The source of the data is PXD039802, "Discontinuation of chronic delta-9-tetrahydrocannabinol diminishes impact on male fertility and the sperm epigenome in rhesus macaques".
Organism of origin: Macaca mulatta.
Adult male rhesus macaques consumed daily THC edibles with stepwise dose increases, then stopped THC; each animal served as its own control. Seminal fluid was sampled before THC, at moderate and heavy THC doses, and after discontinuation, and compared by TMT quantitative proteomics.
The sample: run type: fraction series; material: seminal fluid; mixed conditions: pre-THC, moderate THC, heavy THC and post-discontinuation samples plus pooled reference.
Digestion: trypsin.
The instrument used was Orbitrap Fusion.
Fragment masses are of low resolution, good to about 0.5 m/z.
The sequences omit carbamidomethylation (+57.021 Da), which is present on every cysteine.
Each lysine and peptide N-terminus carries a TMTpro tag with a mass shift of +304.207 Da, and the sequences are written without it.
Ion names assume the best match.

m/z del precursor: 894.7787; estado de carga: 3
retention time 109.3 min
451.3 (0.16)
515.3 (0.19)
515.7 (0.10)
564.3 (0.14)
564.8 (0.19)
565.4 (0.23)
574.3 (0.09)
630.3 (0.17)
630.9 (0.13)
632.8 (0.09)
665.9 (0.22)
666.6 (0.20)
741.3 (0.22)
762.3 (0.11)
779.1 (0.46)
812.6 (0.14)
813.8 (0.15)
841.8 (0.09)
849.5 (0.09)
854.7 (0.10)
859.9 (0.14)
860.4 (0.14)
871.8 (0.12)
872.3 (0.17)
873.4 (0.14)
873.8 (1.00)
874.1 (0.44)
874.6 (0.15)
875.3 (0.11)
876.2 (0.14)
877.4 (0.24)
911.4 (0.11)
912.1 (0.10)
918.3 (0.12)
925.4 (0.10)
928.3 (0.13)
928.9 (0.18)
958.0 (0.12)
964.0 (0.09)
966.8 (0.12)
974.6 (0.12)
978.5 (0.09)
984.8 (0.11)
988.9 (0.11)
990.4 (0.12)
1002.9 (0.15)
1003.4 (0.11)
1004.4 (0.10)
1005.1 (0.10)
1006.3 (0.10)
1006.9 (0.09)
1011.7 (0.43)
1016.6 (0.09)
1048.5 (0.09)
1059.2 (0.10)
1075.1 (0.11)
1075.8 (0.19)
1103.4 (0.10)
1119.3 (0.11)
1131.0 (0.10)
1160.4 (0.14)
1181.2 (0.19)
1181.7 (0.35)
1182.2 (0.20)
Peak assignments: b(14)-18(2+) 873.8; b(10)(2+) 665.9; b(19)(2+) 1181.2; y(7) 918.3; b(17)(2+) 1075.1; b(4) 762.3
Hits: {"EEAQLATVLAYALSSHCPDM[Oxidation]R": "65%"}
Precursor neutral mass: 2681.314 Da